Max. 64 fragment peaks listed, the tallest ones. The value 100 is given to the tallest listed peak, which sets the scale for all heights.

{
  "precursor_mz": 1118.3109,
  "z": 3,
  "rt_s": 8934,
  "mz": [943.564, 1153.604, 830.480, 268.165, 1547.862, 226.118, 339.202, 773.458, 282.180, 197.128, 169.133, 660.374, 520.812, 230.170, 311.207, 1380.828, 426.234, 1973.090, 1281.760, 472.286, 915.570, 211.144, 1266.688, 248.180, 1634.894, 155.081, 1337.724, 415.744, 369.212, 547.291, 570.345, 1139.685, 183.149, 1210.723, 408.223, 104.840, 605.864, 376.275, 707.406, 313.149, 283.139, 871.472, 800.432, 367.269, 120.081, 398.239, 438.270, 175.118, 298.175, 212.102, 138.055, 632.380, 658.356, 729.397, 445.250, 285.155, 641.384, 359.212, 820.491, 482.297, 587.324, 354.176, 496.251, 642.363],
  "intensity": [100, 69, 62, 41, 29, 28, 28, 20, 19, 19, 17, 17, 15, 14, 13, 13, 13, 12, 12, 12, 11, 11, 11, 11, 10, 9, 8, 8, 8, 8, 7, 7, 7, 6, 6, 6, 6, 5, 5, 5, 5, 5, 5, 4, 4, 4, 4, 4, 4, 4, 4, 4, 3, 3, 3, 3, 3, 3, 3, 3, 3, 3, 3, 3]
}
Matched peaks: y1 +R (175.118), y5 (445.250), y7 +AA (587.324), y8 +A (658.356), y9 +A (729.397), y10 +A (800.432), y11 +A (871.472), y14 +PNA (1153.604), y15 +I (1266.688), y16 +A (1337.724), y18 +PL (1547.862), y19 +S (1634.894), y23 (1973.090), b1 +[TMT6plex]-E (359.212), b3 +TS (547.291), b4 +L (660.374), b5 +L (773.458), b6 +G (830.480), b7 +L (943.564), b9 +PV (1139.685), b10 +A (1210.723), b11 +A (1281.760), b12 +V (1380.828), b4-H2O (642.363), a4 (632.380), a7 (915.570), internal PG (155.081), internal PV-CO (169.133), internal LP-CO (183.149), internal PV (197.128), internal LP (211.144), internal PN (212.102), internal PGA (226.118), internal GLP (268.165), internal PLA (282.180), internal PNA (283.139), internal AAAA (285.155), internal LSP (298.175), internal PVAA (339.202), internal PNAA (354.176), internal ALSP (369.212), internal PGALS (426.234), internal PVAAV (438.270), internal PNAAAA (496.251), tag ion (230.170)
Call: [TMT6plex]-ETSLLGLPVAAVPGALSPLAIPNAAAAAAAAAAGR
Estimated probability: 99%
Formula: C147[13C]4H255N40[15N]O44 | Error: +0.8 ppm | Matched intensity: 84% | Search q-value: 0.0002 | Species: Mus musculus | Neutral mass: 3351.911 Da

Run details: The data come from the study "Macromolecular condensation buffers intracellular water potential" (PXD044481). Source organism: Mus musculus. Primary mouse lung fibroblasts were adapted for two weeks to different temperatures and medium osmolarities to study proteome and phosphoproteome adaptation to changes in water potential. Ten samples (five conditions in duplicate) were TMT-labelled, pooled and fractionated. The sample: material: primary lung fibroblasts; tmt channels: control, hypoosmotic, hyperosmotic, low temperature, high temperature (duplicates) mixed in one run. Protein digestion was performed with trypsin. These are HCD spectra acquired on Q Exactive.